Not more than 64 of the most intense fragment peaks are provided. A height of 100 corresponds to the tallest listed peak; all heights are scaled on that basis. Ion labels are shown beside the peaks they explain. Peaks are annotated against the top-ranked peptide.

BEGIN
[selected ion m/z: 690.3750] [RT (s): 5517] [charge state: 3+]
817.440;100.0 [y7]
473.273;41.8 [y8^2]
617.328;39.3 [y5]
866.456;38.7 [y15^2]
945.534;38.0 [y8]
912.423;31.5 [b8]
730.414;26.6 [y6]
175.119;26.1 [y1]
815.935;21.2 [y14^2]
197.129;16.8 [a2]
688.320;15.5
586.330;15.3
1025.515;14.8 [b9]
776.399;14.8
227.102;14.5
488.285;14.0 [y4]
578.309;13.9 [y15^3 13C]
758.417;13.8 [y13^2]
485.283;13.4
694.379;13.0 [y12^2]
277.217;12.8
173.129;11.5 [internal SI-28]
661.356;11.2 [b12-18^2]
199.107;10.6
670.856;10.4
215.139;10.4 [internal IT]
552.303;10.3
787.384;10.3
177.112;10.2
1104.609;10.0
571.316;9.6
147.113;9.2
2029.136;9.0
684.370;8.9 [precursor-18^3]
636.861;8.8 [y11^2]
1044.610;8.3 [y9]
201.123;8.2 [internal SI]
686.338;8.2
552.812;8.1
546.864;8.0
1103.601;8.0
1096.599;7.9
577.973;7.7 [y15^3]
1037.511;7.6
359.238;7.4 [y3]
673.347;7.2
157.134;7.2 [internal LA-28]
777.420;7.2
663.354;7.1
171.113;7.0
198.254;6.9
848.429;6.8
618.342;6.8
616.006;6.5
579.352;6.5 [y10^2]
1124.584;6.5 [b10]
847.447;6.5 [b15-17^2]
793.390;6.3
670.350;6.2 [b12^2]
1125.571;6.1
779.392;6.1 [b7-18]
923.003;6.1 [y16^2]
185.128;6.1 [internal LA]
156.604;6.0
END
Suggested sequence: [Gln->pyro-Glu]-QIITDKDDLVKSIEELAR
Match confidence: 99%
Modified residues: cyclisation to pyroglutamate on the N-terminus
Elemental formula: C90H153N23O32
Monoisotopic mass: 2068.1052 Da
Error: -1.0 ppm
Cleavages seen: 15 of 17
Source protein: Vacuolar protein sorting-associated protein 37A (VPS37A, Q8NEZ2)
Position in protein: 264-281
Measured neutral mass: 2068.103 Da

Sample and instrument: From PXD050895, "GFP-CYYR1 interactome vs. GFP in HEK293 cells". The sample was obtained from Homo sapiens. The protease here was trypsin. The measurements used Q Exactive HF-X as the mass spectrometer and HCD for fragmentation.